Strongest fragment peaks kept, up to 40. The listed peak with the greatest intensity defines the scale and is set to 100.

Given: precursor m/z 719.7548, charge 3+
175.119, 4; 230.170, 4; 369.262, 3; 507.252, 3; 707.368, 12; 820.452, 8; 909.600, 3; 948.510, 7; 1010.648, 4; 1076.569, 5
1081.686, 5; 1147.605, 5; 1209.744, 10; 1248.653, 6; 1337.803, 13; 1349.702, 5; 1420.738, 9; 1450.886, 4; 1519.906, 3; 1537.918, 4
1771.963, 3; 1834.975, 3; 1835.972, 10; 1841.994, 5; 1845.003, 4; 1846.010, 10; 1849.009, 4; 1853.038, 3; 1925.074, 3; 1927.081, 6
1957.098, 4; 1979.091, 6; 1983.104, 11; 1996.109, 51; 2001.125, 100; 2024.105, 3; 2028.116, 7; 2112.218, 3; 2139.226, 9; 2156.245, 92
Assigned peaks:
175.119	y1
507.252	y5
707.368	y7
820.452	y8
948.510	y9
1076.569	y10
1147.605	y11
1248.653	y12
1349.702	y13
1420.738	y14
369.262	b1^2
909.600	b3
1010.648	b4
1081.686	b5
1209.744	b6
1337.803	b7
1450.886	b8
1537.918	b9
1519.906	b9-H2O
Leading candidate: [TMTpro]-K[TMTpro]ATTAQQISLSSGTR (0.99)
PTMs: a TMTpro tag on the N-terminus and a TMTpro tag on K1
Elemental formula: C79[13C]14H163N23[15N]4O30
Precursor mass error: +0.7 ppm
Share of listed intensity explained: 25%
Stretches of unproven order: S11-T14

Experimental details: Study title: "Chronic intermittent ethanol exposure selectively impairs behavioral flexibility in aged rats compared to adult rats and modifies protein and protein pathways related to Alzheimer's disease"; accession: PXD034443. Organism: Rattus norvegicus. Recorded for this sample: material: hippocampus; time: young adult (8 weeks old at start); tmt mix: ethanol gavage and water gavage rats; fraction: 14. Cleavage enzyme: trypsin. Instrument of acquisition: Q Exactive HF.